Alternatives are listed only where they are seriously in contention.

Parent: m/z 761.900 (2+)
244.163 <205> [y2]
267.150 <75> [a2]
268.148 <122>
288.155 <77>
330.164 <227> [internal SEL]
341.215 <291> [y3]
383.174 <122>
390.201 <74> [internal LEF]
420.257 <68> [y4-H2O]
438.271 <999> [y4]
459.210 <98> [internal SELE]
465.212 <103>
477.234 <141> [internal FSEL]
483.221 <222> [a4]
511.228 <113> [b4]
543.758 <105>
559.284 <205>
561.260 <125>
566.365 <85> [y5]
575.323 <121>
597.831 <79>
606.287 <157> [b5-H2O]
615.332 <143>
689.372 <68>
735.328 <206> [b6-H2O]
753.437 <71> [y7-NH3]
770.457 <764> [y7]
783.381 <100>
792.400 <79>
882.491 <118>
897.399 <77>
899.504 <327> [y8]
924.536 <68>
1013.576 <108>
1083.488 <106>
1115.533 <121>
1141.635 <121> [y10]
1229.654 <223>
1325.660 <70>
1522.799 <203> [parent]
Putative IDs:
1. FFSELEFGKPPPK: 99%
Modified residues: none
Calculated mass: 1521.7868 Da
Matched intensity: 66%
Bonds covered: 8 of 12
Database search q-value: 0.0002
Source protein: Sorbin and SH3 domain-containing protein 1 (SORBS1, Q9BX66)
Taxon: Homo sapiens
Neutral mass: 1521.785 Da

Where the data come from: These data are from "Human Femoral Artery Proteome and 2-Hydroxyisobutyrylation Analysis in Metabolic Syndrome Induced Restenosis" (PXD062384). Taxonomy: Homo sapiens. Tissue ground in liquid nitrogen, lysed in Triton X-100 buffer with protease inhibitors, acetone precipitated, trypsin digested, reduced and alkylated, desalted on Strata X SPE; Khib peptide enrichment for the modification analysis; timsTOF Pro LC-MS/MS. Protein cleavage by trypsin. MS/MS acquired on timsTOF Pro. Fragment peaks have been charge-reduced to 1+ wherever their charge could be determined.